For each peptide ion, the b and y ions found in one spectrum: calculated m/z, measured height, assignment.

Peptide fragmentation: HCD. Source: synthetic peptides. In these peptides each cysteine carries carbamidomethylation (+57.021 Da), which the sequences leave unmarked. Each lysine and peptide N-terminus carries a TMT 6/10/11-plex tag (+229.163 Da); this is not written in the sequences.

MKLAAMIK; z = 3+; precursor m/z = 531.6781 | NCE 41
359.738   420 b(2)++
361.211   250 b(1)
376.276   740 y(1)
416.280   340 b(3)++
451.799   820 b(4)++
487.317   800 b(5)++
489.360   410 y(2)
552.837   400 b(6)++
609.379   80 b(7)++
616.912   180 y(7)++
620.400   300 y(3)
691.437   430 y(4)
718.469   1000 b(2)
762.474   390 y(5)
875.559   100 y(6)
902.590   140 b(4)
973.627   210 b(5)
1104.667   140 b(6)

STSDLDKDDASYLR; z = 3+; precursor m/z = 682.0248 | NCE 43
175.119   1000 y(1)
288.203   120 y(2)
317.202   250 b(1)
418.250   110 b(2)
451.266   60 y(3)
505.282   60 b(3)
538.298   60 y(4)
598.827   170 y(8)++
603.343   30 b(7)++
609.336   610 y(5)
620.309   490 b(4)
656.341   10 y(9)++
660.856   100 b(8)++
712.883   70 y(10)++
718.369   310 b(9)++
724.362   250 y(6)
733.393   50 b(5)
753.888   70 b(10)++
797.404   70 b(11)++
813.912   10 y(12)++
839.389   40 y(7)
848.420   190 b(6)
878.936   10 b(12)++
935.478   40 b(13)++

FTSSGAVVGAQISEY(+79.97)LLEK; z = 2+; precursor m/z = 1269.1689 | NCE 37
376.276   1000 y(1)
377.239   290 b(1)
478.286   280 b(2)
505.318   400 y(2)
565.318   180 b(3)
618.402   320 y(3)
652.350   180 b(4)
709.372   390 b(5)
731.486   220 y(4)
780.409   880 b(6)
879.477   950 b(7)
974.516   200 y(5)
978.546   540 b(8)
1035.567   320 b(9)
1106.604   320 b(10)
1190.591   280 y(7)
1234.663   300 b(11)
1303.675   160 y(8)
1347.747   150 b(12)
1559.792   300 y(11)
1658.860   120 y(12)

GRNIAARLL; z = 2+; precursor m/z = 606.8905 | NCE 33
245.186   50 y(2)
287.192   20 b(1)
371.232   20 b(5)++
443.293   110 b(2)
463.798   340 y(8)++
484.801   1000 b(7)++
541.343   240 b(8)++
543.361   40 y(5)
557.336   50 b(3)
656.445   80 y(6)
670.420   20 b(4)
770.488   120 y(7)
812.494   30 b(6)
926.589   20 y(8)

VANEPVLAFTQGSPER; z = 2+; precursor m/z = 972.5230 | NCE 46
175.119   610 y(1)
304.162   30 y(2)
329.239   1000 b(1)
400.276   630 b(2)
401.214   240 y(3)
488.246   80 y(4)
514.319   620 b(3)
545.268   110 y(5)
553.285   20 y(10)++
643.361   620 b(4)
673.326   70 y(6)
740.414   200 b(5)
774.374   50 y(7)
839.482   270 b(6)
921.442   50 y(8)
952.567   90 b(7)
992.480   50 y(9)
1023.604   40 b(8)
1105.564   40 y(10)
1301.685   90 y(12)
1615.807   10 y(15)

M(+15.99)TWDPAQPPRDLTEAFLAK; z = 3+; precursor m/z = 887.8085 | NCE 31
376.276   60 y(1)
377.206   30 b(1)
447.313   40 y(2)
560.397   20 y(3)
707.465   20 y(4)
713.361   10 b(10)++
770.874   10 b(11)++
778.502   40 y(5)
779.360   320 b(4)
793.959   100 y(12)++
857.988   10 y(13)++
942.033   1000 y(15)++
977.980   10 b(15)++
999.547   20 y(16)++
1008.593   10 y(7)
1051.514   20 b(16)++
1075.508   40 b(7)
1092.586   70 y(17)++
1108.056   10 b(17)++
1143.110   40 y(18)++
1236.704   20 y(9)

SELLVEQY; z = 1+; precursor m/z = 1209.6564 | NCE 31
317.202   60 b(1)
446.245   350 b(2)
559.329   650 b(3)
672.413   1000 b(4)
771.481   550 b(5)
900.524   400 b(6)
1028.583   140 b(7)